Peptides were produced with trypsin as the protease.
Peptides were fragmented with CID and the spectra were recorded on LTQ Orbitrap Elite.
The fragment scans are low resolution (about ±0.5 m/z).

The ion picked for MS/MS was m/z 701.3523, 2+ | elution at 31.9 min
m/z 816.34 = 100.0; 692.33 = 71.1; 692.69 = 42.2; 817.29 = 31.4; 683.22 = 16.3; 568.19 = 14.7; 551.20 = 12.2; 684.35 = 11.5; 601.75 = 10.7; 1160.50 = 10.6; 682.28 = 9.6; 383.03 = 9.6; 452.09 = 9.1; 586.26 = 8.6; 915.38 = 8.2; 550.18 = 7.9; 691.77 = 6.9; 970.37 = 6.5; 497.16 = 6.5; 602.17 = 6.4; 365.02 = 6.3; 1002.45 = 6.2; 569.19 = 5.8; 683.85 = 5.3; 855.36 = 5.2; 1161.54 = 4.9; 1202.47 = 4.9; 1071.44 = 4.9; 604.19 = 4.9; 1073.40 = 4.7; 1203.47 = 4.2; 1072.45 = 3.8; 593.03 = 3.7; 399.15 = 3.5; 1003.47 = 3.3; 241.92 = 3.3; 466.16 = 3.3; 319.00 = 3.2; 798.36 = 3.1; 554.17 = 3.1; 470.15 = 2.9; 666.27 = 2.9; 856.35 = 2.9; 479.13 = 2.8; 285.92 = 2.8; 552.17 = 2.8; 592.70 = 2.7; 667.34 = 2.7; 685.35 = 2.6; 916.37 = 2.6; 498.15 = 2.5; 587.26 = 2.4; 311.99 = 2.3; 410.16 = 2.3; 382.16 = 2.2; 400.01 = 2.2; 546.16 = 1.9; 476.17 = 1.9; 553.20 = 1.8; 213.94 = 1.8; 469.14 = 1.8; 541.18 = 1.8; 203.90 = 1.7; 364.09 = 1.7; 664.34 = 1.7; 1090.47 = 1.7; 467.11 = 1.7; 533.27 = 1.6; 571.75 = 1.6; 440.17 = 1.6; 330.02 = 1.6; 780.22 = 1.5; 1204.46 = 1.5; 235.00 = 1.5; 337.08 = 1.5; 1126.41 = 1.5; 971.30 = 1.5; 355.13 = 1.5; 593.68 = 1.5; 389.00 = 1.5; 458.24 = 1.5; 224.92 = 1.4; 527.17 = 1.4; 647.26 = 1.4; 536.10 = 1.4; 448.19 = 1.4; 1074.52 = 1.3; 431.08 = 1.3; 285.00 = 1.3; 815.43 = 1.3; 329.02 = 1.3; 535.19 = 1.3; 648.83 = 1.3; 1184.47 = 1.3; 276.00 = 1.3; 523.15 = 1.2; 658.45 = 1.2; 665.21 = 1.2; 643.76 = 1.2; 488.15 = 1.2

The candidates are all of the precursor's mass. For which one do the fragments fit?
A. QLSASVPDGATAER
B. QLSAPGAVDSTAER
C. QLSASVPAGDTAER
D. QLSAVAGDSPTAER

It's A: QLSASVPDGATAER.

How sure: 99%
Labelled peaks: [(816.34, "y8"), (692.33, "p-H2O²⁺"), (817.29, "y8 isotope"), (683.22, "b7"), (568.19, "b6-H2O"), (1160.50, "y12"), (383.03, "b4-NH3"), (586.26, "b6"), (915.38, "y9"), (1002.45, "y10"), (855.36, "b9"), (1161.54, "y12 isotope"), (604.19, "y6"), (1073.40, "y11"), (1003.47, "y10 isotope"), (470.15, "b5-NH3"), (666.27, "b7-NH3"), (856.35, "b9 isotope"), (916.37, "y9 isotope"), (382.16, "b4-H2O"), (1074.52, "y11 isotope")]